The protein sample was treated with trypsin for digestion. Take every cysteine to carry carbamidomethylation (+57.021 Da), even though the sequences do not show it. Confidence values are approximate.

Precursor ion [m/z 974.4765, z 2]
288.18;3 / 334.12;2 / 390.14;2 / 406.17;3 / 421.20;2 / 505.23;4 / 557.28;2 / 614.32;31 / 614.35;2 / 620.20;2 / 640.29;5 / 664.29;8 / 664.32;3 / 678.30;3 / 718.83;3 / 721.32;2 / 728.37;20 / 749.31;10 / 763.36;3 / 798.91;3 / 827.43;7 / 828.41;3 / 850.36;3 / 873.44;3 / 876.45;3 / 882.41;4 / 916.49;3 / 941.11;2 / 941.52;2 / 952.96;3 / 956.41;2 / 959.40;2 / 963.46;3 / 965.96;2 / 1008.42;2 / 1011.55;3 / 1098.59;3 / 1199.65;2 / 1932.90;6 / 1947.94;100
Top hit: MAMMNGLTSAIVNPNDLR
Match probability: 0.90
Modifications: none | Chemical formula: C80H138N24O26S3 | Monoisotopic mass: 1946.9376 Da | Share of listed intensity explained: 70% | Measured neutral mass: 1946.938 Da | Order taken from the database: M1-A2, M3-L7, P14-R18
Peak labels:
* 614.32 = y5
* 728.37 = y6
* 827.43 = y7
* 1011.55 = y9
* 1098.59 = y10
* 1199.65 = y11
* 873.44 = y16²⁺
* 749.31 = b7
* 850.36 = b8
* 1008.42 = b10
* 798.91 = y15-H2O²⁺
* 721.32 = a7
* 965.96 = p-NH3²⁺
* 1947.94 = p